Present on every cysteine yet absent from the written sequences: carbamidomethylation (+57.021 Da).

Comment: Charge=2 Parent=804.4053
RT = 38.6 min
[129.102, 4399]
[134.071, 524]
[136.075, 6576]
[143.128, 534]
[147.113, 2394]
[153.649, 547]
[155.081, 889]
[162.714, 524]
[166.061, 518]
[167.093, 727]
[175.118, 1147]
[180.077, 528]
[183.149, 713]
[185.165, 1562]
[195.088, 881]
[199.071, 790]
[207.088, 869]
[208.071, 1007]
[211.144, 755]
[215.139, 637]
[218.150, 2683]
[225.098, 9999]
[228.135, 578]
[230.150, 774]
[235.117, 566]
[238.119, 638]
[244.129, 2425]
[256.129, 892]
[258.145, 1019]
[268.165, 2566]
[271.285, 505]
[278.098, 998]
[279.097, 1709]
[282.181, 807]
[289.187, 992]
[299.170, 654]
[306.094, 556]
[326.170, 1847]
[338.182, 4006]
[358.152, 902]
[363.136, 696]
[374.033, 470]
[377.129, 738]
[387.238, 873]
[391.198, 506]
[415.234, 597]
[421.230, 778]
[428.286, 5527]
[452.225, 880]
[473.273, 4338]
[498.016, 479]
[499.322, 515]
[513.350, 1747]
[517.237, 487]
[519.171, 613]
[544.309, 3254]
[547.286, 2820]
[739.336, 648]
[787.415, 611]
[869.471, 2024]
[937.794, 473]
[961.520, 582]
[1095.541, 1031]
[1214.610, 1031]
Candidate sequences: {"SHLNAESPLDAPSAAK": "very strong, 99%"}
Elemental formula: C68H110N20O25
Theoretical neutral mass: 1606.7951 Da
Precursor mass error: +0.6 ppm
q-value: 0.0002
Protein match: Golgi to ER traffic protein 2 (GET2, P40056)
Ion assignments:
[129.102, 4399] = y1-H2O
[134.071, 524] = ?
[136.075, 6576] = ?
[143.128, 534] = ?
[147.113, 2394] = y1
[153.649, 547] = ?
[155.081, 889] = ?
[162.714, 524] = ?
[166.061, 518] = ?
[167.093, 727] = ?
[175.118, 1147] = ?
[180.077, 528] = ?
[183.149, 713] = ?
[185.165, 1562] = ?
[195.088, 881] = ?
[199.071, 790] = ?
[207.088, 869] = b2-H2O
[208.071, 1007] = ?
[211.144, 755] = ?
[215.139, 637] = ?
[218.150, 2683] = y2
[225.098, 9999] = b2
[228.135, 578] = ?
[230.150, 774] = ?
[235.117, 566] = ?
[238.119, 638] = int. APS-H2O
[244.129, 2425] = ?
[256.129, 892] = int. APS
[258.145, 1019] = ?
[268.165, 2566] = ?
[271.285, 505] = ?
[278.098, 998] = ?
[279.097, 1709] = ?
[282.181, 807] = ?
[289.187, 992] = y3
[299.170, 654] = int. LNA
[306.094, 556] = ?
[326.170, 1847] = int. PLD
[338.182, 4006] = b3
[358.152, 902] = ?
[363.136, 696] = ?
[374.033, 470] = ?
[377.129, 738] = ?
[387.238, 873] = ?
[391.198, 506] = ?
[415.234, 597] = ?
[421.230, 778] = ?
[428.286, 5527] = ?
[452.225, 880] = b4
[473.273, 4338] = y5
[498.016, 479] = ?
[499.322, 515] = ?
[513.350, 1747] = ?
[517.237, 487] = ?
[519.171, 613] = ?
[544.309, 3254] = y6
[547.286, 2820] = ?
[739.336, 648] = b7
[787.415, 611] = ?
[869.471, 2024] = y9
[937.794, 473] = ?
[961.520, 582] = ?
[1095.541, 1031] = ?
[1214.610, 1031] = ?

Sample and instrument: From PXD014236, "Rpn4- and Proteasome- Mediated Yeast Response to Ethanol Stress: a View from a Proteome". In terms of species, the sample is from Saccharomyces cerevisiae. The sample: medium: YPD. The proteins had been digested by trypsin. Instrument of acquisition: Q Exactive HF.